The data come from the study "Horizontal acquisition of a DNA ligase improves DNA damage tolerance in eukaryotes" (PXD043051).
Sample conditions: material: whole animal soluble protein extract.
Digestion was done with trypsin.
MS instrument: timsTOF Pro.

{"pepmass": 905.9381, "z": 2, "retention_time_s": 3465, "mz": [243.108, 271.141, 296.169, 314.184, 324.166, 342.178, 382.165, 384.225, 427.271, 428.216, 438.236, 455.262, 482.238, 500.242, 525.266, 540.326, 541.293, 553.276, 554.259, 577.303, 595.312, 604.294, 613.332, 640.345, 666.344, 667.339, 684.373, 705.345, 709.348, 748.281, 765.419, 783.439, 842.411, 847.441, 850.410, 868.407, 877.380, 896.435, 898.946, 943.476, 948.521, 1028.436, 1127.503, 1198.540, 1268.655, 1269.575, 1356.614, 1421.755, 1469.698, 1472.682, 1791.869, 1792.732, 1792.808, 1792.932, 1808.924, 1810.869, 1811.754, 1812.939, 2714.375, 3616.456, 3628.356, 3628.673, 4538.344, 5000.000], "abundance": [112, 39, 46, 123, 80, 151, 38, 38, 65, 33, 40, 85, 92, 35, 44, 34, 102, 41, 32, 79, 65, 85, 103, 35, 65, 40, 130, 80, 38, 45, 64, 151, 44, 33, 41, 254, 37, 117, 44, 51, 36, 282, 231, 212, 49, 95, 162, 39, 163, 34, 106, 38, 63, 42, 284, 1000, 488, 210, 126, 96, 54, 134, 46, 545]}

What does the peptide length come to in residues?
The peptide has 18 residues.

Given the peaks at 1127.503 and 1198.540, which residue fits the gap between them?
For a gap of 71.037, the match is alanine (A), with residue mass 71.037.

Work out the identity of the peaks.
604.294 y6 | 705.345 y7 +T | 868.407 y8 +Y | 1028.436 y9 +C[+57.0215] | 1127.503 y10 +V | 1198.540 y11 +A | 1269.575 y12 +A | 1356.614 y13 +S | 1469.698 y14 +I | 243.108 b3 +ANG | 342.178 b4 +V | 455.262 b5 +I | 613.332 b7 +SA | 684.373 b8 +A | 783.439 b9 +V | 943.476 b10 +C[+57.0215] | 324.166 b4-H2O | 438.236 b5-NH3 | 525.266 b6-NH3 | 667.339 b8-NH3 | 765.419 b9-H2O | 314.184 a4 | 427.271 a5 | 1810.869 p | 271.141 int(NGV) | 384.225 int(NGVI)

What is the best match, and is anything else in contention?
ANGVISAAVC[+57.0215]YTGDVADK
Conf.: firm, 99%

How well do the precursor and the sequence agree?
Calc. m/z 905.9356, error +2.7 ppm.

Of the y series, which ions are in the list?
y6, y7, y8, y9, y10, y11, y12, y13 and y14.